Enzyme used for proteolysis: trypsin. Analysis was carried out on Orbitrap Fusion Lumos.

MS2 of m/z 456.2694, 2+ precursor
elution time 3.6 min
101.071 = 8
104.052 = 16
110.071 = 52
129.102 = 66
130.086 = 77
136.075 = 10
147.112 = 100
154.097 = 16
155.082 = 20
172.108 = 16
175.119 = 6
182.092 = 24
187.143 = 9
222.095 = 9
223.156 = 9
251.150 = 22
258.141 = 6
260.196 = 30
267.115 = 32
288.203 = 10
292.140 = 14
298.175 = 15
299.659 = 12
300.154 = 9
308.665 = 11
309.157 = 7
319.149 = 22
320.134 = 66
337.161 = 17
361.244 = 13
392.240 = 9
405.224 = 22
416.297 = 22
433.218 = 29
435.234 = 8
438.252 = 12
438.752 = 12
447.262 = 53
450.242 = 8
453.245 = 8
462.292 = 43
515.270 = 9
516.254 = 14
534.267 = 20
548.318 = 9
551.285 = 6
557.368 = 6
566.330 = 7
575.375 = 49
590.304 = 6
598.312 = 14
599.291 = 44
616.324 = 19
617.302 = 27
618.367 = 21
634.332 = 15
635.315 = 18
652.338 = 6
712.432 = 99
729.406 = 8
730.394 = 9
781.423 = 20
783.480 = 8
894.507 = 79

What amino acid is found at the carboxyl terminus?
Residue: lysine (K).

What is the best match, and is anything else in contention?
- QAHLTTLK (prob. 99%)

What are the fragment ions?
{"101.07": "a1+", "110.07": "H immonium", "129.10": "y1-H2O+", "130.09": "y1-NH3+", "147.11": "y1+", "172.11": "a2+", "182.09": "b2-H2O+", "223.16": "int(HL-CO)", "251.15": "int(HL)", "260.20": "y2+", "319.15": "b3-H2O+", "320.13": "b3-NH3+", "337.16": "b3+", "361.24": "y3+", "392.24": "y7++", "433.22": "b4-NH3+", "447.26": "p-H2O++", "450.24": "b4+", "453.25": "int(HLTT)", "462.29": "y4+", "534.27": "b5-NH3+", "557.37": "y5-H2O+", "575.38": "y5+", "634.33": "b6-H2O+", "635.32": "b6-NH3+", "652.34": "b6+", "712.43": "y6+"}

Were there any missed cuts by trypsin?
No missed cleavages.

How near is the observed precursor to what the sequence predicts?
Error in ppm: +0.7 (calculated m/z 456.2691).

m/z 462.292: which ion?
m/z 462.292 corresponds to y4+, i.e. the last 4 residues (TTLK), charge 1+.